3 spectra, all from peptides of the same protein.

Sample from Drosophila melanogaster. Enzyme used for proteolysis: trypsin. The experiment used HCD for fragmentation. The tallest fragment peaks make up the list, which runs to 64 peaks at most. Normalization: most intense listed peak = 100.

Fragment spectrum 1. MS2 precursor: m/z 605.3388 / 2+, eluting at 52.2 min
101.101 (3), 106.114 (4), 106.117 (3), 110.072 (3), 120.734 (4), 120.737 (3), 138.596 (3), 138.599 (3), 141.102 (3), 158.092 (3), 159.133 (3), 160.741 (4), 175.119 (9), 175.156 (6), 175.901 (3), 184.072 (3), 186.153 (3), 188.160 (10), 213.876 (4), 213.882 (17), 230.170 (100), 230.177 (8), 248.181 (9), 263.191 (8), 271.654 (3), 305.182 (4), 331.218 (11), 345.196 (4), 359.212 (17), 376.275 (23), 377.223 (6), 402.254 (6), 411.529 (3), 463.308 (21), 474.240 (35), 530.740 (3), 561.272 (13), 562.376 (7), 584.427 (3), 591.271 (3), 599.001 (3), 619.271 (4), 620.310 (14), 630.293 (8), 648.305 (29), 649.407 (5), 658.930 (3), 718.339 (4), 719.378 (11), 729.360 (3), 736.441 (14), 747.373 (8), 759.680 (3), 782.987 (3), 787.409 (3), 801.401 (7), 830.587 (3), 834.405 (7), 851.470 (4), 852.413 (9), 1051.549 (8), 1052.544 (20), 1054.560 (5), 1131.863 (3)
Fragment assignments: whole tag 230.170 | a1 331.218 | b1 359.212 | y1 376.275 | y2 463.308 | b2 474.240 | b3 561.272 | y3 562.376 | a4 620.310 | b4-H2O 630.293 | b4 648.305 | y4 649.407 | a5 719.378 | b5-H2O 729.360 | y5 736.441 | b5 747.373 | b6 834.405 | y6 851.470
Candidate: [TMT6plex]-EDSSVSK[TMT6plex] (confidence 99%)

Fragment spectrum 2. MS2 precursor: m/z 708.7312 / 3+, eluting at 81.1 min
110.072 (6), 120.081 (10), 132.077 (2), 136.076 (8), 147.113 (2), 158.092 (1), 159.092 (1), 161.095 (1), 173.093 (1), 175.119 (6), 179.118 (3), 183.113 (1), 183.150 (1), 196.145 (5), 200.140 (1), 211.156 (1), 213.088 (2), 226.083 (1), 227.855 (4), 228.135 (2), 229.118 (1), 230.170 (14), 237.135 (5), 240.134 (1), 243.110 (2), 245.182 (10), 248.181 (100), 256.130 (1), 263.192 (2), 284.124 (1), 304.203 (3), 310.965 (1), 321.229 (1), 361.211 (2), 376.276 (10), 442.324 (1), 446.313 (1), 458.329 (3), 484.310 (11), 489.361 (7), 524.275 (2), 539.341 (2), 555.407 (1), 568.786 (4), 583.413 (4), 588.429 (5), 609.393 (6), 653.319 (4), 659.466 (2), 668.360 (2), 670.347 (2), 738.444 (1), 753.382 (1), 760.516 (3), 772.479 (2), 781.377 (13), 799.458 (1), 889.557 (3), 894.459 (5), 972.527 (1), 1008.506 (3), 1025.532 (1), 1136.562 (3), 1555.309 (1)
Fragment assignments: immonium Y 136.076 | whole tag 230.170 | y2^2 245.182 | b1 361.211 | y1 376.276 | y2 489.361 | b2 524.275 | y3 588.429 | b3 653.319 | y4 659.466 | a4 753.382 | y5 760.516 | b4 781.377 | y6 889.557 | b5 894.459 | b6 1008.506 | b7 1136.562
Candidate: [TMT6plex]-MYEQINQVETAVLK[TMT6plex] (confidence 99%)

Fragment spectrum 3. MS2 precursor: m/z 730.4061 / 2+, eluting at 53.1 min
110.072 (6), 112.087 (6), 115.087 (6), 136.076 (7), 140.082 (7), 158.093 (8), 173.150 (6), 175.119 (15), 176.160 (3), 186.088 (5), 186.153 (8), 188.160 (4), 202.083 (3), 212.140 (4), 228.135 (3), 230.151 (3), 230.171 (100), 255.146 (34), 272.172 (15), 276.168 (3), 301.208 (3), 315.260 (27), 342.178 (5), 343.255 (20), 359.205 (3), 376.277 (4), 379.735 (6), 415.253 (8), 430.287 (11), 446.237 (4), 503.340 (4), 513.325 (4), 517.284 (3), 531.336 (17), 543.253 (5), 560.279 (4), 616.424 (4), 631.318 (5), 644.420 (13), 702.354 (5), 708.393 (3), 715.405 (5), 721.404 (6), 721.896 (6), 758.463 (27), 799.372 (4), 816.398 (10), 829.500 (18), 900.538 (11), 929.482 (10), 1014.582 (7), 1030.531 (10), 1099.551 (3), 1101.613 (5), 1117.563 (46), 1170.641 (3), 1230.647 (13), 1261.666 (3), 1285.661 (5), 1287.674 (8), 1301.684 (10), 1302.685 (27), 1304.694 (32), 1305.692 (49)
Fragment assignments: immonium R-NH3 112.087 | y1-NH3 158.093 | y1 175.119 | internal NA 186.088 | internal NS 202.083 | internal LN 228.135 | whole tag 230.171 | y2-NH3 255.146 | y2 272.172 | a1 315.260 | y3-NH3 342.178 | b1 343.255 | y3 359.205 | b2 430.287 | y4 446.237 | a3 503.340 | b3-H2O 513.325 | b3 531.336 | y5-NH3 543.253 | y5 560.279 | a4 616.424 | y6 631.318 | b4 644.420 | y7 702.354 | parent-H2O^2 721.404 | parent-NH3^2 721.896 | b5 758.463 | y8-NH3 799.372 | y8 816.398 | b6 829.500 | b7 900.538 | y9 929.482 | b8 1014.582 | y10 1030.531 | y11-H2O 1099.551 | b9 1101.613 | y11 1117.563 | b10-H2O 1170.641
Candidate: [TMT6plex]-ISTLNAANSSPR (confidence 99%)

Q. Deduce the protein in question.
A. Titin (clone 1.14, B7Z0I8).